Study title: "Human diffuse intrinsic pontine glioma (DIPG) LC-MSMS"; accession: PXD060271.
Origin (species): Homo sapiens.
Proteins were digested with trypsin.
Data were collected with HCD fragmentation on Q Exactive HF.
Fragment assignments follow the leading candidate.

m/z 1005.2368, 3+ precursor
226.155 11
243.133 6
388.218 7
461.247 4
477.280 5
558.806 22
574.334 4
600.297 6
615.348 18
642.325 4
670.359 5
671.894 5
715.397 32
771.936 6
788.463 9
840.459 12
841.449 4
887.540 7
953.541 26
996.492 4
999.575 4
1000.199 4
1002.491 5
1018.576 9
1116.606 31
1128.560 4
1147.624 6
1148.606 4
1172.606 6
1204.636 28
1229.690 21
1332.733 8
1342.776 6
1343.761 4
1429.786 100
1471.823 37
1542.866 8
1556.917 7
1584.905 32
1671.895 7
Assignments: y4 = 461.247; y5 = 574.334; y7 = 788.463; y8 = 887.540; y9 = 1018.576; y10 = 1147.624; y11 = 1204.636; y12 = 1332.733; y13 = 1429.786; y13^2 = 715.397; y14 = 1542.866; y14^2 = 771.936; y15 = 1671.895; b6 = 670.359; b8 = 840.459; b9 = 953.541; b9^2 = 477.280; b10 = 1116.606; b10^2 = 558.806; b11 = 1229.690; b11^2 = 615.348; b12 = 1342.776; b12^2 = 671.894; b13 = 1471.823; b14 = 1584.905; a14 = 1556.917; int. PK = 226.155; int. LE = 243.133; int. PKGEMV = 642.325
Top candidate: GLVREDAVLYLLEIPKGEMVTILAQSR, very high, 99%
Elemental formula: C135H229N35O40S
Precursor error: +6.8 ppm
Share of listed intensity explained: 90%
Bonds covered: 16 of 26
Protein match: Tight junction protein 2 (TJP2, Q9UDY2)
Measured neutral mass: 3012.689 Da